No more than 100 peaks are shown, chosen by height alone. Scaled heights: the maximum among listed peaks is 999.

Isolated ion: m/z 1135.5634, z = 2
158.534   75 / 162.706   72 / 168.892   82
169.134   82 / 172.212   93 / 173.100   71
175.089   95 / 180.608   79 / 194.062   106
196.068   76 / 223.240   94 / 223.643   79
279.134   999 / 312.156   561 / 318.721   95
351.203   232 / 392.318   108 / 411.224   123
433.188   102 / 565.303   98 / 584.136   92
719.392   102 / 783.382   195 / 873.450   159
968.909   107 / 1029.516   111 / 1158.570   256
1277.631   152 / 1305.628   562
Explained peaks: 279.134 y2, 312.156 int(PVD), 351.203 int(PGPV), 411.224 int(PVDV), 433.188 b4, 783.382 b8, 1029.516 b10, 1158.570 b11, 1277.631 a12, 1305.628 b12
Assignment: KSGC(+57.02)PGPVFVEFPVDVLYPY - 0.90
Mods: carbamidomethylation on C4; Molecular formula: C109H156N22O29S; Calculated mass: 2269.1129 Da; Precursor mass error: -0.3 ppm; Cleavages seen: 6 of 19; Taxon: Caenorhabditis elegans; Precursor neutral mass: 2269.112 Da; Termini: one end was not made by the enzyme

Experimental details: The specimen is from Caenorhabditis elegans. Proteolytic enzyme: chymotrypsin.